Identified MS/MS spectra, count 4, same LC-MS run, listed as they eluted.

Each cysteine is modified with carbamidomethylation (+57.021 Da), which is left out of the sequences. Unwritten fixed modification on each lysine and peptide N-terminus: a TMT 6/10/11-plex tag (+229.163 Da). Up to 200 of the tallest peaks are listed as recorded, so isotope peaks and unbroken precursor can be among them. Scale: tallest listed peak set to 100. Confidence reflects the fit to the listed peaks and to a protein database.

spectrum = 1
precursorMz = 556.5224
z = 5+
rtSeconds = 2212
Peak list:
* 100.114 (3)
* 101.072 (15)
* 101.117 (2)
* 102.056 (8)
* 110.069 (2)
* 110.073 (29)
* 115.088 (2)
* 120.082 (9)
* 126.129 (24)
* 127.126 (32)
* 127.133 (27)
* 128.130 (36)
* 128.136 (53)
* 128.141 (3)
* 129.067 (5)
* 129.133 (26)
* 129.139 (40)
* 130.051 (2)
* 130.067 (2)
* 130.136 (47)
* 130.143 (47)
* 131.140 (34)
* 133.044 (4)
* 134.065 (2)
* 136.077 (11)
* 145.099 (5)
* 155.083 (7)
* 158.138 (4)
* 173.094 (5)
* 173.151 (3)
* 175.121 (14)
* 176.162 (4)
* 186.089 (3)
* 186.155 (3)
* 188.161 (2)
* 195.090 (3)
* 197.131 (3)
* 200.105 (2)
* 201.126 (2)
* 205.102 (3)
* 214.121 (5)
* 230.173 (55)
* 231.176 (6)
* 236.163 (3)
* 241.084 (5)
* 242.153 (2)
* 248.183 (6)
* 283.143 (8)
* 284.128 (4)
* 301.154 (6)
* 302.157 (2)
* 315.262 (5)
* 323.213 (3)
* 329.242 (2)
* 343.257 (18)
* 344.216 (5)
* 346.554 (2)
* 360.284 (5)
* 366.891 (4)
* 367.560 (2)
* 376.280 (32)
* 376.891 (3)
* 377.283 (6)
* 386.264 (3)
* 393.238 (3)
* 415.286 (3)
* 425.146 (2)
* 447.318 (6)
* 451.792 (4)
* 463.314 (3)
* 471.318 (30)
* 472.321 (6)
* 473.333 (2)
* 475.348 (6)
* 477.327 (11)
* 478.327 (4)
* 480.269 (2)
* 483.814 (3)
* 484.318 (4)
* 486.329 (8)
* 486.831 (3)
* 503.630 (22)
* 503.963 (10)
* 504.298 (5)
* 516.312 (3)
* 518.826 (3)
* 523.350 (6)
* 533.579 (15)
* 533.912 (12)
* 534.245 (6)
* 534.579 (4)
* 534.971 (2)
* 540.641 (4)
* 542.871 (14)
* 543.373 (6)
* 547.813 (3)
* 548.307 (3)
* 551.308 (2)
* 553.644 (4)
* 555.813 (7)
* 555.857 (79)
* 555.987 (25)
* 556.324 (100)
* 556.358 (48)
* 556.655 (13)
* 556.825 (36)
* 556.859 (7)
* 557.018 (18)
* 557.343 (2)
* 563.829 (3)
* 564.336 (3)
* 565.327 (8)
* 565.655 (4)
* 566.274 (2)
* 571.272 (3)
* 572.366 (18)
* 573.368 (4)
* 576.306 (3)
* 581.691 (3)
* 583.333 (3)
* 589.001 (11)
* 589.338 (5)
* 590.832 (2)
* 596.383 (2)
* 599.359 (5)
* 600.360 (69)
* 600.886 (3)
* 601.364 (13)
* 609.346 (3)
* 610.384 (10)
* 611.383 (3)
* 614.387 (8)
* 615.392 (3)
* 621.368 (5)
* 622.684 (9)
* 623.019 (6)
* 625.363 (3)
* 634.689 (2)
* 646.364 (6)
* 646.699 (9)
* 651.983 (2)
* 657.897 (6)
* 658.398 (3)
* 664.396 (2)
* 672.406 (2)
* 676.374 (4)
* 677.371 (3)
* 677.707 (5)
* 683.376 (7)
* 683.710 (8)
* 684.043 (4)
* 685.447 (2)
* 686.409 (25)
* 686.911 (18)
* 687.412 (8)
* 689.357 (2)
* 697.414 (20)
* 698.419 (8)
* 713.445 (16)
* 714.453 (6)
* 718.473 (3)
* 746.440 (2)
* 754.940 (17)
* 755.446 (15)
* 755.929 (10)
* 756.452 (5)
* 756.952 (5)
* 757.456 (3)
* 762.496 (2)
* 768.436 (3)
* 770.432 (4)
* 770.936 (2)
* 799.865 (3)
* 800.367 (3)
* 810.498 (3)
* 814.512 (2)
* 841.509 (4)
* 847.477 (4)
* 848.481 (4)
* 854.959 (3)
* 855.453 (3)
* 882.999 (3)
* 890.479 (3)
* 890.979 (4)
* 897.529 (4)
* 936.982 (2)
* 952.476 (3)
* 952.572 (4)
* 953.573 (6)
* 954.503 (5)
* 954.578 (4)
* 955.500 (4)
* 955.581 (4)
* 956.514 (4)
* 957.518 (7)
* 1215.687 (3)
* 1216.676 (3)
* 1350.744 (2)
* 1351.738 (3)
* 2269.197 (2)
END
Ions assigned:
m/z 376.280: y1 +K
m/z 477.327: y2 +T
m/z 614.387: y3 +H
m/z 486.329: y4^2 +K
m/z 542.871: y5^2 +L
m/z 657.897: y7^2 +DD
m/z 686.409: y8^2 +G
m/z 754.940: y9^2 +H
m/z 503.630: y9^3
m/z 847.477: y11^2 +GQ
m/z 565.327: y11^3
m/z 882.999: y12^2 +A
m/z 589.001: y12^3
m/z 622.684: y13^3 +T
m/z 646.364: y14^3 +A
m/z 343.257: b1 +I
m/z 471.318: b2 +Q
m/z 600.360: b3 +E
m/z 713.445: b4 +L
m/z 841.509: b5 +Q
m/z 596.383: y3-H2O
m/z 583.333: b3-NH3
m/z 315.262: a1
m/z 572.366: a3
m/z 685.447: a4
m/z 556.324: parent^5
m/z 129.067: internal AG
m/z 145.099: internal AT-CO
m/z 155.083: internal AT-H2O
m/z 173.094: internal AT
m/z 186.089: internal GQ
m/z 195.090: internal HG
m/z 200.105: internal QA
m/z 242.153: internal LQ
m/z 283.143: internal QAT-H2O
m/z 301.154: internal QAT
m/z 425.146: internal HGDD
m/z 101.072: immonium Q
m/z 102.056: immonium E
m/z 110.073: immonium H
m/z 230.173: tag ion
m/z 126.129: reporter ion
m/z 127.126: reporter ion
m/z 127.133: reporter ion
m/z 128.130: reporter ion
m/z 128.136: reporter ion
m/z 128.141: reporter ion
m/z 129.133: reporter ion
m/z 129.139: reporter ion
m/z 130.136: reporter ion
m/z 130.143: reporter ion
m/z 131.140: reporter ion
m/z 231.176: tag ion iso1
m/z 302.157: internal QAT iso1
m/z 377.283: y1 iso1
m/z 472.321: b2 iso1
m/z 478.327: y2 iso1
m/z 486.831: y4^2 iso1
m/z 503.963: y9^3 iso1
m/z 504.298: y9^3 iso2
m/z 543.373: y5^2 iso1
m/z 573.368: a3 iso1
m/z 589.338: y12^3 iso1
m/z 601.364: b3 iso1
m/z 615.392: y3 iso1
m/z 623.019: y13^3 iso1
m/z 646.699: y14^3 iso1
m/z 658.398: y7^2 iso1
m/z 686.911: y8^2 iso1
m/z 687.412: y8^2 iso2
m/z 714.453: b4 iso1
m/z 755.446: y9^2 iso1
Ranked matches:
* IQELQATAGQHGDDLKHTK isolated at M+1 99%
Bonds covered: 16 of 18

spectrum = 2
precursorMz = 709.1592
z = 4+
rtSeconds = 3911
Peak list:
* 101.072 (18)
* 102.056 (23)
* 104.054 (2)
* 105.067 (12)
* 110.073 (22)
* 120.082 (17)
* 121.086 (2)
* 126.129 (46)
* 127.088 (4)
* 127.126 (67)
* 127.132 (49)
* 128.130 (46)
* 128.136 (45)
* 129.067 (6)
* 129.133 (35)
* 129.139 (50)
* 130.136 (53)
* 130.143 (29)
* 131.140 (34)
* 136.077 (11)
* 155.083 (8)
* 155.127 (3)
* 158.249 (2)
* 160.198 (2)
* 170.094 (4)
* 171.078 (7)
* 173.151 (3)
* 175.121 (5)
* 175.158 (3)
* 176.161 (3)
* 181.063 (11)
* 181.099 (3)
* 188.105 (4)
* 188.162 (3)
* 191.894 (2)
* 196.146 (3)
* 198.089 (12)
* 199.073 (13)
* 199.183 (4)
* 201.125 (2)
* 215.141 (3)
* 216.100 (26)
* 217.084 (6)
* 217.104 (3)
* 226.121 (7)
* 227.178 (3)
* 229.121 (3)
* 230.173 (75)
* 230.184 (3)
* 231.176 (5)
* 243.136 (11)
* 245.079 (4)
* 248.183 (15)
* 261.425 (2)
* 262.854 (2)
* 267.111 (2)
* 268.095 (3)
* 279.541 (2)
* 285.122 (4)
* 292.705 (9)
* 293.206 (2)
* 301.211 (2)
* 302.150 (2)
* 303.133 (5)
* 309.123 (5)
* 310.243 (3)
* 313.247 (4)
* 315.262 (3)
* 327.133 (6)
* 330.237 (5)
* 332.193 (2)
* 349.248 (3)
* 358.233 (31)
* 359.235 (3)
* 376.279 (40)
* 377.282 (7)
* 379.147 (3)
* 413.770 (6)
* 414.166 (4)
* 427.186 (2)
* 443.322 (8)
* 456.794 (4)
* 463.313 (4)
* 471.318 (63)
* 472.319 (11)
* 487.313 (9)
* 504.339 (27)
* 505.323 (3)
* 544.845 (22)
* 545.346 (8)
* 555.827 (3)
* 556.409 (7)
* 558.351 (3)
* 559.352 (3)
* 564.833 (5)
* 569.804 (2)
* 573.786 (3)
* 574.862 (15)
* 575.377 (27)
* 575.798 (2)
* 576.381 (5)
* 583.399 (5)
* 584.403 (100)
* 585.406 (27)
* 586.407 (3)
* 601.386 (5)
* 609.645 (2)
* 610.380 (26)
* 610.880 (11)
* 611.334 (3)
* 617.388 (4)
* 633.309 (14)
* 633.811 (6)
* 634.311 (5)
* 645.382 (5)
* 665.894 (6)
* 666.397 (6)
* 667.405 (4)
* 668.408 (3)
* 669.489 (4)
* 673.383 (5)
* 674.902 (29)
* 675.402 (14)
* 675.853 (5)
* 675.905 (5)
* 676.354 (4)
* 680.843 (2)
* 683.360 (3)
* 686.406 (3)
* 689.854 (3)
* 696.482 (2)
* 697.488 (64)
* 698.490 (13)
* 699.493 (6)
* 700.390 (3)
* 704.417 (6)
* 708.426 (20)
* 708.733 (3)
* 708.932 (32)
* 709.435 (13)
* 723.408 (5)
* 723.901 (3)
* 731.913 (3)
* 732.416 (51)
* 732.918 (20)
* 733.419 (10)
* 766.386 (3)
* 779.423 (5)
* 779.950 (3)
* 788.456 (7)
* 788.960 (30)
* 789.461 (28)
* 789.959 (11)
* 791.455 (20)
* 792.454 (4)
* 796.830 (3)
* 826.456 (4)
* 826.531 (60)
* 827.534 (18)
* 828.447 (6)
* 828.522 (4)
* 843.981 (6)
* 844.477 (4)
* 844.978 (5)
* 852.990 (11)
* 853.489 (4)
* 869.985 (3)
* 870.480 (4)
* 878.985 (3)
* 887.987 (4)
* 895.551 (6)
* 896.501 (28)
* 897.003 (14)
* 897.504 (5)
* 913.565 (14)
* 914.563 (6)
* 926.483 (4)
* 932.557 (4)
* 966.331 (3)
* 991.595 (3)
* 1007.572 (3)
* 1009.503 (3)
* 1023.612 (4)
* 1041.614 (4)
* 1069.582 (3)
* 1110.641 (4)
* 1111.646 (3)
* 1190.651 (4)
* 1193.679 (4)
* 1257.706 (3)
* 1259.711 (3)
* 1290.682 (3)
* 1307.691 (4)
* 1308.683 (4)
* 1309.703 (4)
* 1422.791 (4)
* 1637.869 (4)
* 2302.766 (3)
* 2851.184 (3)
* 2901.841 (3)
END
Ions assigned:
m/z 376.279: y1 +K
m/z 504.339: y2 +Q
m/z 575.377: y3 +A
m/z 704.417: y4 +E
m/z 791.455: y5 +S
m/z 574.862: y6^2 +K
m/z 610.380: y7^2 +A
m/z 674.902: y8^2 +E
m/z 732.416: y9^2 +D
m/z 788.960: y10^2 +L
m/z 852.990: y11^2 +Q
m/z 896.501: y12^2 +S
m/z 358.233: b1 +Q
m/z 471.318: b2 +L
m/z 584.403: b3 +L
m/z 697.488: b4 +L
m/z 826.531: b5 +E
m/z 913.565: b6 +S
m/z 487.313: y2-NH3
m/z 558.351: y3-NH3
m/z 686.406: y4-H2O
m/z 665.894: y8-H2O^2
m/z 723.408: y9-H2O^2
m/z 723.901: y9-NH3^2
m/z 779.950: y10-H2O^2
m/z 843.981: y11-H2O^2
m/z 887.987: y12-NH3^2
m/z 895.551: b6-H2O
m/z 1023.612: b7-H2O
m/z 1110.641: b8-H2O
m/z 330.237: a1
m/z 443.322: a2
m/z 556.409: a3
m/z 669.489: a4
m/z 188.105: internal SQ-CO
m/z 198.089: internal SQ-H2O
m/z 199.073: internal ES-H2O
m/z 199.183: internal LL-CO
m/z 201.125: internal LD-CO
m/z 215.141: internal LE-CO
m/z 216.100: internal SQ
m/z 217.084: internal ES
m/z 227.178: internal LL
m/z 229.121: internal LD
m/z 243.136: internal LE
m/z 245.079: internal DE
m/z 285.122: internal SQS-H2O
m/z 303.133: internal SQS
m/z 645.382: internal EAKS
m/z 673.383: internal DEAK
m/z 101.072: immonium Q
m/z 102.056: immonium E
m/z 230.173: tag ion
m/z 126.129: reporter ion
m/z 127.126: reporter ion
m/z 127.132: reporter ion
m/z 128.130: reporter ion
m/z 128.136: reporter ion
m/z 129.133: reporter ion
m/z 129.139: reporter ion
m/z 130.136: reporter ion
m/z 130.143: reporter ion
m/z 131.140: reporter ion
m/z 217.104: internal SQ iso1
m/z 231.176: tag ion iso1
m/z 359.235: b1 iso1
m/z 377.282: y1 iso1
m/z 472.319: b2 iso1
m/z 559.352: y3-NH3 iso1
m/z 576.381: y3 iso1
m/z 585.406: b3 iso1
m/z 586.407: b3 iso2
m/z 610.880: y7^2 iso1
m/z 666.397: y8-H2O^2 iso1
m/z 675.402: y8^2 iso1
m/z 675.905: y8^2 iso2
m/z 698.490: b4 iso1
m/z 699.493: b4 iso2
m/z 732.918: y9^2 iso1
m/z 733.419: y9^2 iso2
m/z 789.461: y10^2 iso1
m/z 789.959: y10^2 iso2
m/z 792.454: y5 iso1
m/z 827.534: b5 iso1
m/z 844.477: y11-H2O^2 iso1
m/z 844.978: y11-H2O^2 iso2
m/z 853.489: y11^2 iso1
m/z 897.003: y12^2 iso1
m/z 897.504: y12^2 iso2
m/z 914.563: b6 iso1
m/z 1111.646: b8-H2O iso1
Ranked matches:
* QLLLESQSQLDEAKSEAQK isolated at M+1 99%
Bonds covered: 18 of 18

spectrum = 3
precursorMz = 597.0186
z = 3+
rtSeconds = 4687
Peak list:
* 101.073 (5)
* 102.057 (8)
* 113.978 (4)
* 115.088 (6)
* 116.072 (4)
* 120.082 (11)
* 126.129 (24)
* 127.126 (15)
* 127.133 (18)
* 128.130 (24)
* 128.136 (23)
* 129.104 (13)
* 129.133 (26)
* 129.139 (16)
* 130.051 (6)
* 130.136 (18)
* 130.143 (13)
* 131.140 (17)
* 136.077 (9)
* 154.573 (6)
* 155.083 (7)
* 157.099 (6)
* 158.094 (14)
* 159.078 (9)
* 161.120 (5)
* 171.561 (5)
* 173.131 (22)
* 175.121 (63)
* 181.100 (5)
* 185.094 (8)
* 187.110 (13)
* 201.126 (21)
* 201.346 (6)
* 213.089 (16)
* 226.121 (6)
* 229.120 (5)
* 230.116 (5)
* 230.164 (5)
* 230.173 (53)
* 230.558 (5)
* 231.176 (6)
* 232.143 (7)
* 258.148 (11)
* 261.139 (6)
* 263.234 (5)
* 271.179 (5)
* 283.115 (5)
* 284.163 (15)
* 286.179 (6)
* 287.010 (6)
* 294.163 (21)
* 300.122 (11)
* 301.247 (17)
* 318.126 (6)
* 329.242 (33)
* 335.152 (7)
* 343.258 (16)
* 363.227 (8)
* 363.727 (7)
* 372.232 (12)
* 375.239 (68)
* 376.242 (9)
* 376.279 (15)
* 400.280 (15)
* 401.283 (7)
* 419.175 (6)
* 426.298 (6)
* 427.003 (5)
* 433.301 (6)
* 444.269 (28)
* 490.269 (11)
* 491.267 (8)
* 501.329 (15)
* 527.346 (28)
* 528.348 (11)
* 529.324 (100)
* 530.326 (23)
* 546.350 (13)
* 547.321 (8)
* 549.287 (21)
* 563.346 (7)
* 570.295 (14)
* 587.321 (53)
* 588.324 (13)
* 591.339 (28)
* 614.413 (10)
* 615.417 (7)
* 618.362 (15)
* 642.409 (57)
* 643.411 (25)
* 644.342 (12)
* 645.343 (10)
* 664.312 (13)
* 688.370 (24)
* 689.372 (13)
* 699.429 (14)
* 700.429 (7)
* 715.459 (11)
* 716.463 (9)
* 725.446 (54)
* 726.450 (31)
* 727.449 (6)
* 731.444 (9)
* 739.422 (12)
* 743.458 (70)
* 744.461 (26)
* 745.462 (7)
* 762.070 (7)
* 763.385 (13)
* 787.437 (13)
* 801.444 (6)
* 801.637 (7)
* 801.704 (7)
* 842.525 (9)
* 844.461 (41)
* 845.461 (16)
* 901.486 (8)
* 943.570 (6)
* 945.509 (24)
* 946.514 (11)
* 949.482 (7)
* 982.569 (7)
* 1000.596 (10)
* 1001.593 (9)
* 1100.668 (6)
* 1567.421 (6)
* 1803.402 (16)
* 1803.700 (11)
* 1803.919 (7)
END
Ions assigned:
m/z 175.121: y1 +R
m/z 375.239: y3 +SL
m/z 490.269: y4 +D
m/z 587.321: y5 +P
m/z 294.163: y5^2
m/z 688.370: y6 +T
m/z 787.437: y7 +V
m/z 844.461: y8 +G
m/z 945.509: y9 +T
m/z 343.258: b1 +L
m/z 400.280: b2 +G
m/z 529.324: b3 +E
m/z 642.409: b4 +L
m/z 743.458: b5 +T
m/z 842.525: b6 +V
m/z 943.570: b7 +T
m/z 1000.596: b8 +G
m/z 158.094: y1-NH3
m/z 271.179: y2-NH3
m/z 570.295: y5-NH3
m/z 725.446: b5-H2O
m/z 501.329: a3
m/z 614.413: a4
m/z 715.459: a5
m/z 129.104: internal GV-CO
m/z 157.099: internal GV
m/z 159.078: internal TG
m/z 173.131: internal TV-CO
m/z 185.094: internal PD-CO
m/z 201.126: internal TV
m/z 213.089: internal PD
m/z 258.148: internal VTG
m/z 300.122: internal PDS
m/z 102.057: immonium E
m/z 230.173: tag ion
m/z 126.129: reporter ion
m/z 127.126: reporter ion
m/z 127.133: reporter ion
m/z 128.130: reporter ion
m/z 128.136: reporter ion
m/z 129.133: reporter ion
m/z 129.139: reporter ion
m/z 130.136: reporter ion
m/z 130.143: reporter ion
m/z 131.140: reporter ion
m/z 231.176: tag ion iso1
m/z 376.242: y3 iso1
m/z 401.283: b2 iso1
m/z 530.326: b3 iso1
m/z 588.324: y5 iso1
m/z 615.417: a4 iso1
m/z 643.411: b4 iso1
m/z 689.372: y6 iso1
m/z 716.463: a5 iso1
m/z 726.450: b5-H2O iso1
m/z 727.449: b5-H2O iso2
m/z 744.461: b5 iso1
m/z 745.462: b5 iso2
m/z 845.461: y8 iso1
m/z 946.514: y9 iso1
m/z 1001.593: b8 iso1
Ranked matches:
* LGELTVTGVTPDSLR isolated at M+2 99%
Bonds covered: 13 of 14

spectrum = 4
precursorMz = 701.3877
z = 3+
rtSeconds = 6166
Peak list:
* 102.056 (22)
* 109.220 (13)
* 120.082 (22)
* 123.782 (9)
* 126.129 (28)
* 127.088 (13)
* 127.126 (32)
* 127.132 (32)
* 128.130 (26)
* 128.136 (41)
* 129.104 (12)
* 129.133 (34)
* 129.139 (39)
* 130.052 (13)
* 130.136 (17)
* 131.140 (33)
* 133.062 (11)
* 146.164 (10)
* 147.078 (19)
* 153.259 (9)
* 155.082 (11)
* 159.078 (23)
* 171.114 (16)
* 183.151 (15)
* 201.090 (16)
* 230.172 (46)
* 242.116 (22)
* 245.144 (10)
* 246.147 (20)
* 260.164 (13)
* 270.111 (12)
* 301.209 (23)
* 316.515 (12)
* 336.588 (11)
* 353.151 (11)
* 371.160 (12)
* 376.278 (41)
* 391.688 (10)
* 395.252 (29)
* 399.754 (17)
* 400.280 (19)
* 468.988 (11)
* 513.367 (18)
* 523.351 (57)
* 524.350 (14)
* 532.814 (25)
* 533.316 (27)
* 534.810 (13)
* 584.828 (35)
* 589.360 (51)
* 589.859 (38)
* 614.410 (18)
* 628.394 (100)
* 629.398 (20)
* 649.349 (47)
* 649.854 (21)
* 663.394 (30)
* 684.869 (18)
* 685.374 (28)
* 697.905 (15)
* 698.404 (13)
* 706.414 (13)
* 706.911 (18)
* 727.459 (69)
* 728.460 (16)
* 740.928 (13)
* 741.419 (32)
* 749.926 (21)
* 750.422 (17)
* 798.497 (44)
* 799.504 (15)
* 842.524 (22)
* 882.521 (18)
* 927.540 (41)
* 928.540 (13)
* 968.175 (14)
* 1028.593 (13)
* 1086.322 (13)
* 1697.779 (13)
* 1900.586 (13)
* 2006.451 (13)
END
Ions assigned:
m/z 133.062: y2 +GG
m/z 246.147: y3 +I
m/z 301.209: b1 +A
m/z 400.280: b2 +V
m/z 513.367: b3 +L
m/z 628.394: b4 +D
m/z 727.459: b5 +V
m/z 798.497: b6 +A
m/z 927.540: b7 +E
m/z 1028.593: b8 +T
m/z 102.056: immonium E
m/z 230.172: tag ion
m/z 126.129: reporter ion
m/z 127.126: reporter ion
m/z 127.132: reporter ion
m/z 128.130: reporter ion
m/z 128.136: reporter ion
m/z 129.133: reporter ion
m/z 129.139: reporter ion
m/z 130.136: reporter ion
m/z 131.140: reporter ion
m/z 629.398: b4 iso1
m/z 728.460: b5 iso1
m/z 799.504: b6 iso1
m/z 928.540: b7 iso1
Ranked matches:
* AVLDVAETGTEAAAATGVIGG 99%
Bonds covered: 10 of 20
Peptide ends: one end was not made by the enzyme

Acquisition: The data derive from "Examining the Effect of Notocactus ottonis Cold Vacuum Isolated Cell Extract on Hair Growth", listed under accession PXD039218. Recorded for this sample: organism: Mus musculus; material: skin; treatment: vehicle (propylene glycol, ethanol, water); time: 1 week; fraction: 4. Protein digestion was performed with trypsin. Mass spectrometer Q Exactive, fragmentation HCD.